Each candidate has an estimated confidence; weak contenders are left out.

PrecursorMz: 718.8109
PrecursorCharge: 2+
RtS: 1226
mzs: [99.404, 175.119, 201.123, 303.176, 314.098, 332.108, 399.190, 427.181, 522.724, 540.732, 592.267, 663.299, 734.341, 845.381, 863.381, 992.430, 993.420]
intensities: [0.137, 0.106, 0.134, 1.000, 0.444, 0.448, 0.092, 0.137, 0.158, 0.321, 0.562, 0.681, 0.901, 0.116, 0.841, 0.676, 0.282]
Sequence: ESDLEEAASSDQR - 0.99
Modified residues: none; Chemical formula: C55H89N17O28; Calculated mass: 1435.6063 Da; Precursor error: +0.7 ppm; Bonds covered: 8 of 12; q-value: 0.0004; Precursor neutral mass: 1435.607 Da; Order taken from the database: E1-D3, S9-D11
Fragment matches: 175.119 (y1), 303.176 (y2), 314.098 (b3-H2O), 332.108 (b3), 427.181 (b4-H2O), 592.267 (y5), 663.299 (y6), 734.341 (y7), 845.381 (y8-H2O), 863.381 (y8), 992.430 (y9)

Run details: Species: Xenopus laevis. Digested with trypsin. Data acquired on Q Exactive Plus.